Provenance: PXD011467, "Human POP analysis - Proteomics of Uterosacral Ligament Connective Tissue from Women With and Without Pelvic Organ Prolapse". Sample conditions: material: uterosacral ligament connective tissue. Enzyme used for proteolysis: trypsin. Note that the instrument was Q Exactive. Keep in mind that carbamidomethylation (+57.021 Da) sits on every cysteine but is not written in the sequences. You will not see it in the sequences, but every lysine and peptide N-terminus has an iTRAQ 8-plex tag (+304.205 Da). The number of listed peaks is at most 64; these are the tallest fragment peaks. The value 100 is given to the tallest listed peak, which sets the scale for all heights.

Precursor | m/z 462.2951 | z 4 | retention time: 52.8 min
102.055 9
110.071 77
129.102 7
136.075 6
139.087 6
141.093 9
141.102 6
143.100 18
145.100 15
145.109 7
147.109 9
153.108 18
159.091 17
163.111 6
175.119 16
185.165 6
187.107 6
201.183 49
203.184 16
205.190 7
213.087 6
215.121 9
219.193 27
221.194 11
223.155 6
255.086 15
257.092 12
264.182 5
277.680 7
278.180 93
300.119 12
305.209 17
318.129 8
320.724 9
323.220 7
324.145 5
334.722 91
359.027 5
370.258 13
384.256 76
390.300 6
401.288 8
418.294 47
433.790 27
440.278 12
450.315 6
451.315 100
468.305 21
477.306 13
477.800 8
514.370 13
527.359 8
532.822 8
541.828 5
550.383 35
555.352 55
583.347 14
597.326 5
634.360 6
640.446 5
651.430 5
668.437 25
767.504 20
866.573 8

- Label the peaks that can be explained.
  451.315 (y1 +K), 550.383 (y2 +V), 418.294 (b1 +L), 555.352 (b2 +H), 278.180 (b2++), 668.437 (b3 +I), 334.722 (b3++), 767.504 (b4 +V), 384.256 (b4++), 866.573 (b5 +V), 433.790 (b5++), 477.306 (b6++ +S), 541.828 (b7++ +E), 468.305 (b6-H2O++), 532.822 (b7-H2O++), 583.347 (b8-H2O++), 390.300 (a1), 527.359 (a2), 640.446 (a3), 187.107 (int VS), 300.119 (int SET-H2O), 318.129 (int SET), 102.055 (imm. E), 110.071 (imm. H), 305.209 (whole tag)

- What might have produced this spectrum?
  LHIVVSETLVK [confident]